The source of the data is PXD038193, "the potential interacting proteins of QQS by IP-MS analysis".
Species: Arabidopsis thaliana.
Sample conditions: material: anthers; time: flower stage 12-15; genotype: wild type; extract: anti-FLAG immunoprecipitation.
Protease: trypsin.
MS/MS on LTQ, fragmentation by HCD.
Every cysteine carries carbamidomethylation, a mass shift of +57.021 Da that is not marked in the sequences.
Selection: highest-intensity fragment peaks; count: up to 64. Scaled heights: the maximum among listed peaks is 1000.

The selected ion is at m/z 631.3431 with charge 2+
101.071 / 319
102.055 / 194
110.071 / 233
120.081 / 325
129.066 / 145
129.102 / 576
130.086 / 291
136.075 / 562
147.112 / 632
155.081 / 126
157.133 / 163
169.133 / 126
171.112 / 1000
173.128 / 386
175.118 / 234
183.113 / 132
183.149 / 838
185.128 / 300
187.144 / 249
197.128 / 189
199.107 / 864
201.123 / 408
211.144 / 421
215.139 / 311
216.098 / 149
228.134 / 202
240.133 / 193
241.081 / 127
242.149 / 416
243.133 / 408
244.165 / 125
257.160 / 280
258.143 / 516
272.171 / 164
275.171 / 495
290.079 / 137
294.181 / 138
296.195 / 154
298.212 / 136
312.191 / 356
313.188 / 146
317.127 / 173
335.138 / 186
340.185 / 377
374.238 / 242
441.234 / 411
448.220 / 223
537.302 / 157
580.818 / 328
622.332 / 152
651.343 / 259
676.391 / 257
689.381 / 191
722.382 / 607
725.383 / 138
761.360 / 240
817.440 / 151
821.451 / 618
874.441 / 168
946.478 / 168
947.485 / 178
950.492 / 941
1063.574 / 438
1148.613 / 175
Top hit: TPIEVANYVQK (99%)
PTMs: none
Theoretical neutral mass: 1260.6714 Da
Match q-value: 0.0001
Stretches of unproven order: none
Assignments:
immonium Q: 101.07
immonium E: 102.06
y1-H2O: 129.10
y1-NH3: 130.09
immonium Y: 136.08
y1: 147.11
a2: 171.11
int PI-CO: 183.15
b2: 199.11
int PI: 211.14
int IE-CO: 215.14
int VQ: 228.13
int IE: 243.13
y2-H2O: 257.16
y2-NH3: 258.14
y2: 275.17
b3-H2O: 294.18
b3: 312.19
int PIE: 340.19
y3: 374.24
b4: 441.23
int VANY: 448.22
y4: 537.30
y10++: 580.82
p-H2O++: 622.33
y5: 651.34
y6: 722.38
b7: 725.38
y7: 821.45
y8: 950.49
y9: 1063.57